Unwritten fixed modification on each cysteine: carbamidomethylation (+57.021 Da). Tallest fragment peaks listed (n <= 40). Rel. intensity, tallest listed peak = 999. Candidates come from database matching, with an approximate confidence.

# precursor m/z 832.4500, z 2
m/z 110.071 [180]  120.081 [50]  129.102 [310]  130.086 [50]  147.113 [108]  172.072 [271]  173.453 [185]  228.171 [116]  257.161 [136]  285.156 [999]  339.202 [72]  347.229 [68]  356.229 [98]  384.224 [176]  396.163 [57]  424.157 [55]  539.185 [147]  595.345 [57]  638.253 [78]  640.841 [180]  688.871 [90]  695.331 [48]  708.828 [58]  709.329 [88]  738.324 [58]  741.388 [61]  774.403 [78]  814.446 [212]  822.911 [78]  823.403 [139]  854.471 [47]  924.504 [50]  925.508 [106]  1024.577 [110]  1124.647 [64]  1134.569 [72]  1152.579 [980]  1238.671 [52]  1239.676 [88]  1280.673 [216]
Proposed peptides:
- GNLVKPTTEETFSLK (confident, 99%)
Theoretical neutral mass: 1662.8829 Da
Matched intensity: 64%
Bonds covered: 7 of 14
Organism: Sulfurospirillum multivorans
Observed mass: 1662.885 Da
Stretches of unproven order: G1-N2, P6-E10, T11-F12, S13-L14
Peak annotations: [(120.08, "immonium F"), (129.10, "y1-H2O"), (130.09, "y1-NH3"), (147.11, "y1"), (172.07, "b2"), (228.17, "VK internal"), (257.16, "a3"), (285.16, "b3"), (347.23, "y3"), (356.23, "a4"), (384.22, "b4"), (595.35, "y5"), (640.84, "y11(2+)"), (1134.57, "y10-H2O"), (1152.58, "y10"), (1280.67, "y11")]
Probable second peptide in the scan: DGNHDVVAINWGHVK, charge 2, m/z 830.91; its peaks: b4 424.16, b5 539.19, b6 638.25, y8 924.50

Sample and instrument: Species in the dataset: Sulfurospirillum multivorans and Sulfurospirillum cavolei NBRC 109482. Sample conditions: material: cells; extract: crude extract, short SDS gel cleanup. Proteolytic enzyme: trypsin. Which instrument and fragmentation? Orbitrap Fusion and HCD.